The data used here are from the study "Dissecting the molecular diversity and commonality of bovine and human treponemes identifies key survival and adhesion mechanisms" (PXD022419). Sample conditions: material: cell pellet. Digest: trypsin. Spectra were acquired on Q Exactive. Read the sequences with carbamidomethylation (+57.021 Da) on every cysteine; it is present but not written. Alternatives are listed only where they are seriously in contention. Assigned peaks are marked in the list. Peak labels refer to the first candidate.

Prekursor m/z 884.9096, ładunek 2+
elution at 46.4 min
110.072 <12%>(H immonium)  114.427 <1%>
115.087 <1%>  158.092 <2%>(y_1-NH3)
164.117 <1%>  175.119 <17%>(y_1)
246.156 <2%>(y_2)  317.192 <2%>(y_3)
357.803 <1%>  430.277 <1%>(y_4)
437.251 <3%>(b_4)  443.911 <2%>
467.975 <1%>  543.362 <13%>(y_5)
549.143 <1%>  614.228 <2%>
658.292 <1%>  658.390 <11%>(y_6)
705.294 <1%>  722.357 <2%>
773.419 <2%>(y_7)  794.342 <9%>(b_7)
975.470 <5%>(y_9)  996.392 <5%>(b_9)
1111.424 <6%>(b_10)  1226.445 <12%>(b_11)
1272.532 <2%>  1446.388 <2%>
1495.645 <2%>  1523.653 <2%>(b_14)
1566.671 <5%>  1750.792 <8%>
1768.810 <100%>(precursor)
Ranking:
1. VSIHYGDSDDDILAAR plus a sodium ion in place of a proton (+21.982 Da), site not determined	fairly confident
From protein: Class B acid phosphatase (aphA, A0A0B7GUH3); Protein positions: 202-217; Neutral mass: 1767.805 Da